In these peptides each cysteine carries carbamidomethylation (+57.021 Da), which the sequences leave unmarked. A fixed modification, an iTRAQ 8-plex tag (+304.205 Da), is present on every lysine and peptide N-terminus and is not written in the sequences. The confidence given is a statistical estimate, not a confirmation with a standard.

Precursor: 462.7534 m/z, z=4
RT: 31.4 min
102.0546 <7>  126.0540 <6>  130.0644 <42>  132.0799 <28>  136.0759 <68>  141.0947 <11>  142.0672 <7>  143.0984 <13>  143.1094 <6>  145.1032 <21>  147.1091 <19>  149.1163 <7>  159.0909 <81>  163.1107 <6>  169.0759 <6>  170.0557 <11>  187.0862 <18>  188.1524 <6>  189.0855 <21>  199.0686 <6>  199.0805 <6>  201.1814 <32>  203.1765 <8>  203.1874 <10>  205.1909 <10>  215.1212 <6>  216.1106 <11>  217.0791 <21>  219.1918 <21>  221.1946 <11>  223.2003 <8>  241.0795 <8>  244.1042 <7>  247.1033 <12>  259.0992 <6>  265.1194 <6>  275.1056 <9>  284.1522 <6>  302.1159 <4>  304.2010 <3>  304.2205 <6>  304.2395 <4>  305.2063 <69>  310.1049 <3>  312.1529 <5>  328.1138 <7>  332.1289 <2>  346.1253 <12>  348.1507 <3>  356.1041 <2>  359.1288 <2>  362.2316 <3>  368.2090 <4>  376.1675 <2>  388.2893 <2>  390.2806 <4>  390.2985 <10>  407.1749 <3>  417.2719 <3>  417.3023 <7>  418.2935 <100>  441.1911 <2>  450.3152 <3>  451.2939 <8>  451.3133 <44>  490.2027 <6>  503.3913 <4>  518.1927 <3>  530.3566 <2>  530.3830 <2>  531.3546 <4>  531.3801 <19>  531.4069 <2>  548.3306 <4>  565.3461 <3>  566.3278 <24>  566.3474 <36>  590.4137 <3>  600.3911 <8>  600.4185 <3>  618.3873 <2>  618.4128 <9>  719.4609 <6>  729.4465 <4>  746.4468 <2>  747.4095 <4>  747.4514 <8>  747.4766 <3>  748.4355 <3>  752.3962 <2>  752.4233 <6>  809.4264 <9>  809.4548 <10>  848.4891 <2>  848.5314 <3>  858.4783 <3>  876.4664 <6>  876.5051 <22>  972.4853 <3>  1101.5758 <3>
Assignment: ILSEEYGWDK
Confidence in the match: 99%
Mods: only the fixed ones
Chemical formula: C71[13C]14H130N18[15N]2O25
Share of listed intensity explained: 43%
Cleavages seen: 9 of 9
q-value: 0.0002
Precursor neutral mass: 1846.984 Da
Residues whose order the peaks leave open: none
Peak identities:
y1: 451.31
y2: 566.35
y3: 752.42
y4: 809.45
y5: 972.49
y6: 1101.58
b1: 418.29
b2: 531.38
b3: 618.41
b4: 747.45
b5: 876.51
y2-H2O: 548.33
y3-NH3++: 368.21
b3-H2O: 600.39
b4-H2O: 729.45
b5-H2O: 858.48
a1: 390.30
a2: 503.39
a3: 590.41
a4: 719.46
int SEE-H2O: 328.11
int SEE: 346.13
int GWD: 359.13
int YGW: 407.17
imm(E): 102.05
imm(Y): 136.08
imm(W): 159.09

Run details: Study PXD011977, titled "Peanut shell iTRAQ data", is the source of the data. The sample was prepared from Arachis hypogaea. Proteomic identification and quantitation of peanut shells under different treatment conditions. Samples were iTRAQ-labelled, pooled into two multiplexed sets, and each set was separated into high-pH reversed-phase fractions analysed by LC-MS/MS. Protein cleavage by trypsin. These spectra were measured on TripleTOF 5600.